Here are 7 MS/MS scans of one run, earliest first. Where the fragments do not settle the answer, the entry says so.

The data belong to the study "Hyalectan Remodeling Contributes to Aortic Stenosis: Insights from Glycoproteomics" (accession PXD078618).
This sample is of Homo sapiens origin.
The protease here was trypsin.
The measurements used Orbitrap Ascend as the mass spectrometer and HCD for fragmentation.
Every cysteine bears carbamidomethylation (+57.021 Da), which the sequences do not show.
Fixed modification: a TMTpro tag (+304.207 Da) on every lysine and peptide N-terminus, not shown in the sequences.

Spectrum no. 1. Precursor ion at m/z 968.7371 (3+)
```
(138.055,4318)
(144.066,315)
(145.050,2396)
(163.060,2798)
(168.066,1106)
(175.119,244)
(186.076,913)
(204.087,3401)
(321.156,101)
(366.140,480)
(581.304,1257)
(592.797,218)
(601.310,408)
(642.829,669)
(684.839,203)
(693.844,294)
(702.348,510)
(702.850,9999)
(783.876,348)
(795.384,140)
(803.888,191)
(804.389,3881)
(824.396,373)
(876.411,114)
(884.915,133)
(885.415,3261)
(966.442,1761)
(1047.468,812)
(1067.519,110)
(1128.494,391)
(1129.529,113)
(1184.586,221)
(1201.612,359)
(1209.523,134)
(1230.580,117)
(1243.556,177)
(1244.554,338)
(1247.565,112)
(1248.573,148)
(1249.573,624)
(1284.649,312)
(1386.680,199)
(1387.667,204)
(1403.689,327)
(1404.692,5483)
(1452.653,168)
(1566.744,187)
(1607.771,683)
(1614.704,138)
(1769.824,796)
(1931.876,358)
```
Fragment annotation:
138.055 ox HexNAc fragment
144.066 ox HexNAc fragment
168.066 ox HexNAc-2H2O
175.119 y1
186.076 ox HexNAc-H2O
204.087 ox HexNAc
321.156 y2-NH3
366.140 ox HexHexNAc
581.304 y5
601.310 Y0++
702.850 Y1++
804.389 Y2++
885.415 Y3++
966.442 Y4++
1047.468 Y5++
1201.612 Y0
1404.692 Y1
1607.771 Y2
1769.824 Y3
1931.876 Y4
ID: SN[Glycan:HexNAc2Hex8]DSGVYR, 0.90
PTMs: an N-glycan of composition HexNAc2Hex8 on N2 | Intensity explained: 76% | Backbone bonds with an ion: 2 of 7 | Order not fixed by the main ion series: S1-D3, S4-Y7

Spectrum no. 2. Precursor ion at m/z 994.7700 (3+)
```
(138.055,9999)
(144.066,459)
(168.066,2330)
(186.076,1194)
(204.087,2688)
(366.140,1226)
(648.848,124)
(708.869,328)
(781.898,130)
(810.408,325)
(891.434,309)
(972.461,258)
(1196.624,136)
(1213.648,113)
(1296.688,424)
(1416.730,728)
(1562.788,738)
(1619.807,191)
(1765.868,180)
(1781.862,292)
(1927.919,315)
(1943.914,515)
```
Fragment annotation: no assignments
ID: unidentified

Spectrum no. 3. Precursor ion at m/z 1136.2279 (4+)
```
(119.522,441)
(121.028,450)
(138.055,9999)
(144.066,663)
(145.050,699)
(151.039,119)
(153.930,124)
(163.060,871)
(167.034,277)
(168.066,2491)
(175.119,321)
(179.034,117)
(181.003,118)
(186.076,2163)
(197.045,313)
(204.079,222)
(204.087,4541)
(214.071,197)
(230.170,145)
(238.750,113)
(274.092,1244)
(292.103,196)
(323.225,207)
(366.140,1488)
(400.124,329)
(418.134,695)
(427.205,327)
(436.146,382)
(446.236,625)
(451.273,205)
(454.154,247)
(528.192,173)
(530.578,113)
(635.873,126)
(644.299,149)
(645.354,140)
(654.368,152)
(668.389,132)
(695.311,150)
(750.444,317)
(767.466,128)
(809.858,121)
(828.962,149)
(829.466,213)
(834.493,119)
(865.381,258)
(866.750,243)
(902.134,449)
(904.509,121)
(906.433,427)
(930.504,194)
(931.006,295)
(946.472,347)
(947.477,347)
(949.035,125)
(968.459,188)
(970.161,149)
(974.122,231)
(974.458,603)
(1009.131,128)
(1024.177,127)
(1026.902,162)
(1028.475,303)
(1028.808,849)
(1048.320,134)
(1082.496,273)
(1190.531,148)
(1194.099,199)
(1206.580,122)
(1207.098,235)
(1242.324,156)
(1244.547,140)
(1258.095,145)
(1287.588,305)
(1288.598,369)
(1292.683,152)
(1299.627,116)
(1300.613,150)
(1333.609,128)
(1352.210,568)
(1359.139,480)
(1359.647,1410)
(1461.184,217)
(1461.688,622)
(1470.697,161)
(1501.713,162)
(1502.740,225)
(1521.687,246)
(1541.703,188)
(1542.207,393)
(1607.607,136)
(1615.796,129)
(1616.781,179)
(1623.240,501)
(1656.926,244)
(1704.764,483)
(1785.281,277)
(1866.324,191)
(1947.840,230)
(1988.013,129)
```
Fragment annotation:
138.055 ox HexNAc fragment
144.066 ox HexNAc fragment
168.066 ox HexNAc-2H2O
175.119 y1
186.076 ox HexNAc-H2O
204.087 ox HexNAc
366.140 ox HexHexNAc
528.192 ox Hex2HexNAc
644.299 y10++
654.368 y5
906.433 Y1+++
946.472 y7
947.477 y7 iso1
974.122 Y2+++
974.458 Y2+++ iso1
1190.531 y9
1287.588 y10
1288.598 y10 iso1
1359.139 Y1++
1359.647 Y1++ iso1
1501.713 y12
1541.703 Y3++
1542.207 Y3++ iso1
1616.781 y13
ID: YRCNDTIPEDYETHQLR with an N-glycan of about 2027 Da, composition not settled, taking the precursor as the M+1 isotope peak, 0.90

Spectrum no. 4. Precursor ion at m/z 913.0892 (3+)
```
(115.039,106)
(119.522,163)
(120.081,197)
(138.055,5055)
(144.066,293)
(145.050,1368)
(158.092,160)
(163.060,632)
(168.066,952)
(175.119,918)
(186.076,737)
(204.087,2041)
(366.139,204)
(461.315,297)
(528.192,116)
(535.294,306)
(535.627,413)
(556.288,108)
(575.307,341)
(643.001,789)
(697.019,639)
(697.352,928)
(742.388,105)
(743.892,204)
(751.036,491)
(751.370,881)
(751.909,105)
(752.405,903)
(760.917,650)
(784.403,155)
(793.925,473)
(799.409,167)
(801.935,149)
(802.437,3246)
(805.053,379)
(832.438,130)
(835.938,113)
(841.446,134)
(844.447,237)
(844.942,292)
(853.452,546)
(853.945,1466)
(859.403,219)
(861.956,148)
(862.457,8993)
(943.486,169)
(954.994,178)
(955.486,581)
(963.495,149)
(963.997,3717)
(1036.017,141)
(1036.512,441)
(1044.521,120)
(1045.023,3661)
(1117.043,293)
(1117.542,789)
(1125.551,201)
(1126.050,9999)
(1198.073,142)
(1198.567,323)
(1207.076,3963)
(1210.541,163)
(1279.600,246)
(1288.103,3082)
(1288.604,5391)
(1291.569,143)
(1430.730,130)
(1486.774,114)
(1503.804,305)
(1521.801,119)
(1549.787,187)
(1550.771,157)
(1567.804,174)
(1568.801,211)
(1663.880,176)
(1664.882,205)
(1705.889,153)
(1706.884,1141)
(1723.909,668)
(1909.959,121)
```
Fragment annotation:
120.081 immonium F
138.055 ox HexNAc fragment
144.066 ox HexNAc fragment
158.092 y1-NH3
168.066 ox HexNAc-2H2O
175.119 y1
186.076 ox HexNAc-H2O
204.087 ox HexNAc
366.139 ox HexHexNAc
461.315 b1
528.192 ox Hex2HexNAc
556.288 y4
575.307 Y1+++
643.001 Y2+++
697.019 Y3+++
697.352 Y3+++ iso1
742.388 y6
751.036 Y4+++
751.370 Y4+++ iso1
760.917 Y0++
799.409 y7
805.053 Y5+++
862.457 Y1++
963.997 Y2++
1045.023 Y3++
1126.050 Y4++
1207.076 Y5++
1723.909 Y1
ID: RFN[Glycan:HexNAc2Hex5]GSVSFFR, 0.90
PTMs: an N-glycan of composition HexNAc2Hex5 on N3 | Intensity explained: 64% | Backbone bonds with an ion: 5 of 9 | Order not fixed by the main ion series: F2-N3, S5-V6, S7-F9

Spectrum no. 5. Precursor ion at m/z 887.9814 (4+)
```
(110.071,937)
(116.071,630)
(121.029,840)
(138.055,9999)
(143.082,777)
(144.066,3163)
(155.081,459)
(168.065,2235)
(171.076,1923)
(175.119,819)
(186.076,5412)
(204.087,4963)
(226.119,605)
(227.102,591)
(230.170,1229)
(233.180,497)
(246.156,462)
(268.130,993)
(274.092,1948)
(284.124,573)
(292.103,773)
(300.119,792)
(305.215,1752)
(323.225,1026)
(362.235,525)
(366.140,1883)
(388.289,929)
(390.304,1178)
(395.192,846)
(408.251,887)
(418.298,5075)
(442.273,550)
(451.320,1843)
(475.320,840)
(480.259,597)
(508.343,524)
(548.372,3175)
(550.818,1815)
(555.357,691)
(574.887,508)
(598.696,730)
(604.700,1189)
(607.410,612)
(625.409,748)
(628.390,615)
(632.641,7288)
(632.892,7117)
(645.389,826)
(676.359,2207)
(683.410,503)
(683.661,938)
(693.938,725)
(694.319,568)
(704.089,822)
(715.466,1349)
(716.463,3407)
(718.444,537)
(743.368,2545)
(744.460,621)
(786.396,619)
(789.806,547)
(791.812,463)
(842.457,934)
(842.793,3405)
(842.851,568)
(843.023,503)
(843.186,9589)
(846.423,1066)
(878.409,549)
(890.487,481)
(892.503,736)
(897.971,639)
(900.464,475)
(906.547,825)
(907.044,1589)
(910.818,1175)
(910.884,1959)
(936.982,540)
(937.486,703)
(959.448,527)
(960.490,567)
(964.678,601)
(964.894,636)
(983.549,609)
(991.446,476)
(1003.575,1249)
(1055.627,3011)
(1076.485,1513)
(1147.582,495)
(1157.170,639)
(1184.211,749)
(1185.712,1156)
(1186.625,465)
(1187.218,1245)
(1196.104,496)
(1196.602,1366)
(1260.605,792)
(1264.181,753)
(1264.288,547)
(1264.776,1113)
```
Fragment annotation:
110.071 immonium H
138.055 ox HexNAc fragment
144.066 ox HexNAc fragment
168.065 ox HexNAc-2H2O
186.076 ox HexNAc-H2O
204.087 ox HexNAc
227.102 int PE
274.092 ox NeuAc-H2O
292.103 ox NeuAc
305.215 tag ion
366.140 ox HexHexNAc
390.304 a1
418.298 b1
451.320 y1
548.372 y2
574.887 y5++
604.700 b11+++
625.409 y6++
632.641 Y0++++
632.892 Y0++++ iso1
683.410 Y1++++
683.661 Y1++++ iso1
693.938 y7++
704.089 y14+++
715.466 b4
716.463 y4
744.460 y8++
843.186 Y0+++
906.547 b11++
907.044 y11++
910.884 Y1+++
1055.627 y14++
ID: IPLSPEVTHTKPAPK and O-linked sugar of composition HexNAc2Hex2NeuAc1 (+1021.360 Da), position not fixed by the fragments, 0.90

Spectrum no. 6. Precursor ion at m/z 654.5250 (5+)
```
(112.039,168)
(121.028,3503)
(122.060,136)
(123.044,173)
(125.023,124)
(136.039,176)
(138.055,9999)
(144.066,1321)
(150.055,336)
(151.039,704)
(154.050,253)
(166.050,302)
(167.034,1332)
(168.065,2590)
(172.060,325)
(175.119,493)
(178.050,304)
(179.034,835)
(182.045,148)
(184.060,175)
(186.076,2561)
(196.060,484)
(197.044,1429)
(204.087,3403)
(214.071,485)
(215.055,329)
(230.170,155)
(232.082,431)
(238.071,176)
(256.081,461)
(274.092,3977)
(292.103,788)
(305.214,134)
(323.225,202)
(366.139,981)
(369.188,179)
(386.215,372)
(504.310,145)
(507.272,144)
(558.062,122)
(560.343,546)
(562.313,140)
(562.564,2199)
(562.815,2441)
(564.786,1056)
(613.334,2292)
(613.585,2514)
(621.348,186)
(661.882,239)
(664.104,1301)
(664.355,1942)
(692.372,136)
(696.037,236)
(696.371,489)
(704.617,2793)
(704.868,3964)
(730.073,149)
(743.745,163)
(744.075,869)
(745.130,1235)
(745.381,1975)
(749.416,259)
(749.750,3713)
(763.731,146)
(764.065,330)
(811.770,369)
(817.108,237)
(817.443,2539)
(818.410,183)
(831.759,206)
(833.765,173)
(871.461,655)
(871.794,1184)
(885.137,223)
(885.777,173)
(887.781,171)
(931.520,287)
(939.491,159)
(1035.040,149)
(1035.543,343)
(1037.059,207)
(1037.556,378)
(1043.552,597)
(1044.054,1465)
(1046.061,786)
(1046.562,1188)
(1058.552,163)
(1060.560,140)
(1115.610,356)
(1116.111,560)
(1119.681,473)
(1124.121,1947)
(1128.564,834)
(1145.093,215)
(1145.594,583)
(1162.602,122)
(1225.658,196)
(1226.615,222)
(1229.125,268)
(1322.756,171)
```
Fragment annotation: no assignments
ID: no confident match

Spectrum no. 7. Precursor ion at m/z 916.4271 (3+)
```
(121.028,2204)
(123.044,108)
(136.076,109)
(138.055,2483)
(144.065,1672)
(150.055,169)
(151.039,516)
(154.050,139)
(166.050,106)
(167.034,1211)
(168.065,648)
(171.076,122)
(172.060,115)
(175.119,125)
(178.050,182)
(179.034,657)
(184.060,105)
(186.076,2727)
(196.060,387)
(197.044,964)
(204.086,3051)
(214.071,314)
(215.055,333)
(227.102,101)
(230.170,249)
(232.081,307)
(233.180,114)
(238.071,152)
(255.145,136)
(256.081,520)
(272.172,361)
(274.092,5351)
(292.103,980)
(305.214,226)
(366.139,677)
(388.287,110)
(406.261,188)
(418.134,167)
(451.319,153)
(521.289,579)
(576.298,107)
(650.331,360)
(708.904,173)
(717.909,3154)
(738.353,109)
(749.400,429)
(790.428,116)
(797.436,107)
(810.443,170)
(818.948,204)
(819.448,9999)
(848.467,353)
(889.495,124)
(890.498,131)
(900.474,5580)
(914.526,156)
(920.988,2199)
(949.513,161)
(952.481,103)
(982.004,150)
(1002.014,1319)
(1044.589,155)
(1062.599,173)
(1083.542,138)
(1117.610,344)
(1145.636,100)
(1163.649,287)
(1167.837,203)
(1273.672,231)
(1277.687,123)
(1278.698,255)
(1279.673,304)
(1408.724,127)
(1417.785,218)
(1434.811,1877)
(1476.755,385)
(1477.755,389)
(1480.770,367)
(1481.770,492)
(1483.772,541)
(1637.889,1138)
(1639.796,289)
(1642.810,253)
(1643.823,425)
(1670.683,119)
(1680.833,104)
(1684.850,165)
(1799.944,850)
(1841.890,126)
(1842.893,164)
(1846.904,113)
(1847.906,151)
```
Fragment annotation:
138.055 ox HexNAc fragment
144.065 ox HexNAc fragment
168.065 ox HexNAc-2H2O
175.119 y1
186.076 ox HexNAc-H2O
204.086 ox HexNAc
255.145 y2-NH3
272.172 y2
274.092 ox NeuAc-H2O
292.103 ox NeuAc
305.214 tag ion
366.139 ox HexHexNAc
406.261 b1
521.289 b2
650.331 b3
717.909 Y0++
749.400 b4
819.448 Y1++
848.467 b5
914.526 y8
949.513 b6
1044.589 b7-H2O
1062.599 b7
1145.636 b8-H2O
1163.649 b8
1434.811 Y0
1637.889 Y1
ID: TDEVVTLTPR and O-linked sugar of composition HexNAc2Hex2NeuAc2 (+1312.455 Da), position not fixed by the fragments, 0.90